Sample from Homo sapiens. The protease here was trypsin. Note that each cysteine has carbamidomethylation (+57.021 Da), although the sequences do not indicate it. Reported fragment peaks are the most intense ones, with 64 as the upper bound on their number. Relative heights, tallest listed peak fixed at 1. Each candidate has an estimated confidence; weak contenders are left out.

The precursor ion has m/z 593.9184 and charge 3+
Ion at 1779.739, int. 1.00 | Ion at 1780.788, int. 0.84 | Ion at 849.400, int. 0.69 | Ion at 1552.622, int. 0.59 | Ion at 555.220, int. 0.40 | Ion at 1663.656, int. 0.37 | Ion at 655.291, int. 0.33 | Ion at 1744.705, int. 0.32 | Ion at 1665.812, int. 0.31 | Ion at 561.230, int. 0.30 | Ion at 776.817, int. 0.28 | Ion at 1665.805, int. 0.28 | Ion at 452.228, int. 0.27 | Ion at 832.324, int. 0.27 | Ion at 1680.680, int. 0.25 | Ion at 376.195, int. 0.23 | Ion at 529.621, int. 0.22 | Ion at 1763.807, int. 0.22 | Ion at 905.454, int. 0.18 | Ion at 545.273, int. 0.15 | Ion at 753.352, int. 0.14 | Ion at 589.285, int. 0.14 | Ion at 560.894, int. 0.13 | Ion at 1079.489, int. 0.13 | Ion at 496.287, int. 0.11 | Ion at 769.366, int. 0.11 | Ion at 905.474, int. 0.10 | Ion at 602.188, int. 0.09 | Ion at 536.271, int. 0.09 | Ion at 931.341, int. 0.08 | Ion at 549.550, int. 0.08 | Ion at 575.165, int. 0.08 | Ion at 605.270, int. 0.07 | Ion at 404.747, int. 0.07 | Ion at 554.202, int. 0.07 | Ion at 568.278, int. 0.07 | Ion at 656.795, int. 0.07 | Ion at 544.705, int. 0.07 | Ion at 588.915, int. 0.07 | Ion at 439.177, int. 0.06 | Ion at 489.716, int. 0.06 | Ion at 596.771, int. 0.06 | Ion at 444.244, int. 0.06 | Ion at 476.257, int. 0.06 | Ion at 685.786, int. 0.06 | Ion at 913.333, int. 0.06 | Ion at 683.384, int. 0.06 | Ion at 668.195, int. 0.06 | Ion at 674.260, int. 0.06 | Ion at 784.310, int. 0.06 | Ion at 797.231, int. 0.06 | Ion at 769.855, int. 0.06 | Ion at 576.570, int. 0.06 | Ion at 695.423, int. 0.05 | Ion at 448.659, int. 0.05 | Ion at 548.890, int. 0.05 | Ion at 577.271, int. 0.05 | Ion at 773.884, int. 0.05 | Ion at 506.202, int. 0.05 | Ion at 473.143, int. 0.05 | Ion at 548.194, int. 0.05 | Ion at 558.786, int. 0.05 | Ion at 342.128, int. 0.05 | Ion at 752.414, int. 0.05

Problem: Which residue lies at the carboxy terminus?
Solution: The residue is arginine (R).

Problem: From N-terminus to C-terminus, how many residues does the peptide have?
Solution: 13 residues in total.

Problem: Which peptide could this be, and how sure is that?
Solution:
  VQY(ph)TETEPYHNYR | 0.99

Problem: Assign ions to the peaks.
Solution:
* 452.228 = y3
* 589.285 = y4
* 849.400 = y6
* 489.716 = y7^2
* 1079.489 = y8
* 655.291 = y10^2
* 1552.622 = y11
* 776.817 = y11^2
* 1680.680 = y12
* 560.894 = y12^3
* 931.341 = b7
* 1663.656 = y12-NH3
* 832.324 = y12-NH3^2
* 554.202 = b4-H2O
* 913.333 = b7-H2O
* 1779.739 = precursor
* 473.143 = internal QY(ph)T
* 602.188 = internal QY(ph)TE